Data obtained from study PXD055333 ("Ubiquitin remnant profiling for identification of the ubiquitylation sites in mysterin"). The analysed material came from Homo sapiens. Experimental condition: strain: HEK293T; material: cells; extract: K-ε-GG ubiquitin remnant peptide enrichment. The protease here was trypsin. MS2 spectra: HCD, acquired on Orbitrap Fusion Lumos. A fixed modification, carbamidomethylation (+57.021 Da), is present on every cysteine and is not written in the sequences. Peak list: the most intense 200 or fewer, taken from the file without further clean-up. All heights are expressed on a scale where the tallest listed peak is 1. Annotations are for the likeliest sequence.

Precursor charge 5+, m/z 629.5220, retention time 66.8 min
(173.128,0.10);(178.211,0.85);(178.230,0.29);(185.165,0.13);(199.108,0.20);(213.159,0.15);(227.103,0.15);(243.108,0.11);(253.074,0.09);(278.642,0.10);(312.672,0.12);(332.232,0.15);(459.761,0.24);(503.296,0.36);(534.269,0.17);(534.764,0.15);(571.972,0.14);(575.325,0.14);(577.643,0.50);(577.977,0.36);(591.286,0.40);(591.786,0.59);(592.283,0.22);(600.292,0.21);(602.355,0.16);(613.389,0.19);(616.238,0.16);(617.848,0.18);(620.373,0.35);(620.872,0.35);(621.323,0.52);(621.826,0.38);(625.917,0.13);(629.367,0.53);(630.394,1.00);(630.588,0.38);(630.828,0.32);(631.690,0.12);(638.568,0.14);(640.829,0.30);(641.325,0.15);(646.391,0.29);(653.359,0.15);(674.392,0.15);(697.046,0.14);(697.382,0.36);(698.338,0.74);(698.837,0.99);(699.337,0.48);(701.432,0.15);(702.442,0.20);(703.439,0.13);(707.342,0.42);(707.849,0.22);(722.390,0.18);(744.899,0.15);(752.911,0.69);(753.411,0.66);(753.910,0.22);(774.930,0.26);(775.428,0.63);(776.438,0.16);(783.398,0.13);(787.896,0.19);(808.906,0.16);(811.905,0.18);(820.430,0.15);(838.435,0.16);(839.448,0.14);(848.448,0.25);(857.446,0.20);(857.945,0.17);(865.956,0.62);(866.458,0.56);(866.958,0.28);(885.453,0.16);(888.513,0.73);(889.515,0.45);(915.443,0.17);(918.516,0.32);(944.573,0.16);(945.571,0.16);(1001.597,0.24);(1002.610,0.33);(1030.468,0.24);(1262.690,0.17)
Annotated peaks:
internal PE-CO: 199.108
internal PE: 227.103
internal NQ: 243.108
y3: 332.232
b9-NH3++: 534.269
y15+++: 577.643
y15+++ isotope: 577.977
b10-H2O++: 591.286
b10-NH3++: 591.786
b10-NH3++ isotope: 592.283
b10++: 600.292
p-H2O^5: 625.917
b11-H2O++: 640.829
b11-H2O++ isotope: 641.325
y6: 646.391
b12-H2O++: 698.338
b12-NH3++: 698.837
b12-NH3++ isotope: 699.337
b12++: 707.342
b12++ isotope: 707.849
y13++: 752.911
y13++ isotope: 753.411
y13++ 2nd isotope: 753.910
y7: 775.428
y7 isotope: 776.438
y14-NH3++: 808.906
y15-NH3++: 857.446
y15-NH3++ isotope: 857.945
y15++: 865.956
y15++ isotope: 866.458
y15++ 2nd isotope: 866.958
y8: 888.513
y8 isotope: 889.515
y9: 1001.597
Rank 1: QAALK[GG]SHYADVDPENQNFLLESNLGKK - very likely
Modifications: a diglycine remnant of ubiquitin on K5
Molecular formula: C137H215N39O46
Monoisotopic mass: 3142.5683 Da
Share of listed intensity explained: 50%
Species: Homo sapiens
Measured neutral mass: 3142.574 Da
Residues the ladder does not order: Q1-D10, V11-D12, P13-E14, N15-F18, S22-L24, G25-K27